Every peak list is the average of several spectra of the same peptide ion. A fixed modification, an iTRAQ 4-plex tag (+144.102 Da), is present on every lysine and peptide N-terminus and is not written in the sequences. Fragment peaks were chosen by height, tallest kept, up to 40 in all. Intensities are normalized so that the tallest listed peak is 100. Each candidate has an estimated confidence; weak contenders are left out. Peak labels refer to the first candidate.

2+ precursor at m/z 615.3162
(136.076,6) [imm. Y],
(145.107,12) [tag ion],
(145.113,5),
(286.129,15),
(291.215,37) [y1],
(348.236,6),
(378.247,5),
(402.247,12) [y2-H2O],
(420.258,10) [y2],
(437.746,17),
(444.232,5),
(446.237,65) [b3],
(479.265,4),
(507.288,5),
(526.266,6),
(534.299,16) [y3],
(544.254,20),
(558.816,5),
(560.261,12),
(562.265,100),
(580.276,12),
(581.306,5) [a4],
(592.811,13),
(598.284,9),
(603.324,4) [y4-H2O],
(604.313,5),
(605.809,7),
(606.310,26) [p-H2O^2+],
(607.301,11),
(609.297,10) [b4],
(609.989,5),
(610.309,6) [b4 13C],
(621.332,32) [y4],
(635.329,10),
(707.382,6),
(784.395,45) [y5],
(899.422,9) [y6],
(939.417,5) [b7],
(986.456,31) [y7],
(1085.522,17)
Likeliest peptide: VSDYSNEK [near certain, 99%]
Modifications: only the fixed ones; Chemical formula: C47[13C]6H84N12[15N]2O19; Theoretical neutral mass: 1228.6179 Da; Matched intensity: 52%; Backbone bonds with an ion: 7 of 7; Residues whose order the peaks leave open: none

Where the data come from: organism=Plasmodium falciparum. These are HCD spectra.